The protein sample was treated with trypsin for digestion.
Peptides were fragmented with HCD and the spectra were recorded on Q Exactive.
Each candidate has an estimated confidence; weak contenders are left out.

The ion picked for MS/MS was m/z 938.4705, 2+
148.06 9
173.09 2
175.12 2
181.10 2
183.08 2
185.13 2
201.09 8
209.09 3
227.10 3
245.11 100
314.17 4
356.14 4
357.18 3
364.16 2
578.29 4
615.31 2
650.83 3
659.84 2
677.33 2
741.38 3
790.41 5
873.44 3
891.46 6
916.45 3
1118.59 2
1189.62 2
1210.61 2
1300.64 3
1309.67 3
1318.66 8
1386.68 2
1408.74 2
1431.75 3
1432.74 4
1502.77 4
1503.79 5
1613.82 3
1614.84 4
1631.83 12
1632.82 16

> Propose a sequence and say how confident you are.
EAIPEHITPTGTALAEPE
Estimated confidence: confident, 99%
Alternative assignments: -

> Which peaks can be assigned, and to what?
148.06 is y1 +E, 245.11 is y2 +P, 201.09 is b2 +EA, 314.17 is b3 +I, 677.33 is b6 +PEH, 790.41 is b7 +I, 891.46 is b8 +T, 1318.66 is b13, 659.84 is b13²⁺, 1431.75 is b14 +L, 1502.77 is b15 +A, 1631.83 is b16 +E, 227.10 is y2-H2O, 356.14 is y3-H2O, 183.08 is b2-H2O, 873.44 is b8-H2O, 615.31 is b12-H2O²⁺, 1300.64 is b13-H2O, 650.83 is b13-H2O²⁺, 1613.82 is b16-H2O, 173.09 is a2, 185.13 is int AI, 357.18 is int TPTG, 364.16 is int PEH, 578.29 is int PEHIT, 1503.79 is b15 13C, 1632.82 is b16 13C

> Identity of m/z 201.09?
m/z 201.09 is labelled b2, which refers to the first 2 residues (EA), charge 1+.

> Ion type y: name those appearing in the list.
y1 and y2.

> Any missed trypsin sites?
No missed sites.